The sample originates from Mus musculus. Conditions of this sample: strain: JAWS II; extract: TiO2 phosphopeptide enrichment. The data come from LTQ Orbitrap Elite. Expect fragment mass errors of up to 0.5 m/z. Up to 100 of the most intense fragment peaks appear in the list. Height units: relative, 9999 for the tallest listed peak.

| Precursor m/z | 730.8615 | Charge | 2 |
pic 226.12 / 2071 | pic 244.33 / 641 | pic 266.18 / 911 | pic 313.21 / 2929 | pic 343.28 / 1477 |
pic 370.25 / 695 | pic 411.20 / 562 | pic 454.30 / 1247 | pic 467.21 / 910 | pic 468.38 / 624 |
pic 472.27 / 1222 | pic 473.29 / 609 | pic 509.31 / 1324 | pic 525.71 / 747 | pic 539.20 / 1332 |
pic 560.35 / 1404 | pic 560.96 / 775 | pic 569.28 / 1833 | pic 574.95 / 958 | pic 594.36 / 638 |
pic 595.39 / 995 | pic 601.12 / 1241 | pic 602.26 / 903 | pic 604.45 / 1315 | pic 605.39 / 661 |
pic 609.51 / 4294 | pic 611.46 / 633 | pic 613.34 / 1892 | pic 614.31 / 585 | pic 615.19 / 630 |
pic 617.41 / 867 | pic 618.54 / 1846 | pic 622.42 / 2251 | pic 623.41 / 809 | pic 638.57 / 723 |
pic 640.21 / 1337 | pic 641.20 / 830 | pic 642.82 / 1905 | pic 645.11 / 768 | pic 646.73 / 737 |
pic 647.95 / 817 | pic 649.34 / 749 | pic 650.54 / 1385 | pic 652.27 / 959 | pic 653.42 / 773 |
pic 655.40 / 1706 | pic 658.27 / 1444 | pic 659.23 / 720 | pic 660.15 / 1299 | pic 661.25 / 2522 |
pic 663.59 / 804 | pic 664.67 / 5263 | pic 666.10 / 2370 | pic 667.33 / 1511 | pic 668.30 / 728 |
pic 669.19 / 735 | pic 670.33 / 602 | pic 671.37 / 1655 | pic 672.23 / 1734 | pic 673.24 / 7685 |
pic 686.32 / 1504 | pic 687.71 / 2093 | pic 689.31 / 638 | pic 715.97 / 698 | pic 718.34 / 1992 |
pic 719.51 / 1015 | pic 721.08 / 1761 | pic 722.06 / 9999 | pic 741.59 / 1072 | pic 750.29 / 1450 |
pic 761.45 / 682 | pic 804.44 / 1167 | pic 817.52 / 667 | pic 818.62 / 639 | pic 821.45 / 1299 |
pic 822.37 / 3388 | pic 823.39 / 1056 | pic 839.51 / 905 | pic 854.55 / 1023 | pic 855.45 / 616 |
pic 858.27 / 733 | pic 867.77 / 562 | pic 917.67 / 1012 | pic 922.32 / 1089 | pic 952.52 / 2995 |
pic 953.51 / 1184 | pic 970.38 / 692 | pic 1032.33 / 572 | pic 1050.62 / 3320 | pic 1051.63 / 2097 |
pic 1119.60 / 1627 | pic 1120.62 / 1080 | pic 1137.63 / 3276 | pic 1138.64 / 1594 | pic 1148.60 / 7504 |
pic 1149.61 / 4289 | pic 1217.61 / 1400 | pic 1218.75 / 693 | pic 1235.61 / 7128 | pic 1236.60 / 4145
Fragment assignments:
- 226.12: b2
- 244.33: y2
- 313.21: b3 or y3-H3PO4
- 370.25: y4-H3PO4
- 411.20: y3
- 509.31: b5
- 539.20: y5
- 574.95: y11^2
- 594.36: a6
- 604.45: b6-H2O
- 613.34: y7-H3PO4
- 614.31: y7-H3PO4 isotope
- 618.54: y12^2
- 622.42: b6
- 623.41: b6 isotope
- 640.21: y6
- 722.06: prec-H2O^2
- 804.44: b8-NH3
- 821.45: b8 or y8-H2O
- 822.37: y8-NH3
- 823.39: y8-NH3 isotope
- 839.51: y8
- 854.55: y9-H3PO4
- 855.45: y9-H3PO4 isotope
- 952.52: y9
- 1050.62: b11 or y11-H3PO4
- 1119.60: b12-H3PO4
- 1120.62: b12-H3PO4 isotope
- 1137.63: y12-H3PO4
- 1138.64: y12-H3PO4 isotope
- 1148.60: y11
- 1149.61: y11 isotope
- 1217.61: b12
- 1218.75: b12 isotope
- 1235.61: y12
- 1236.60: y12 isotope
Possible sequences:
  PQSPVIQATAGS(ph)PK | secure, 98%
Cleavages seen: 8 of 13; Protein: Brefeldin A-inhibited guanine nucleotide-exchange protein 2 (Arfgef2, A2A5R2); Observed mass: 1459.708 Da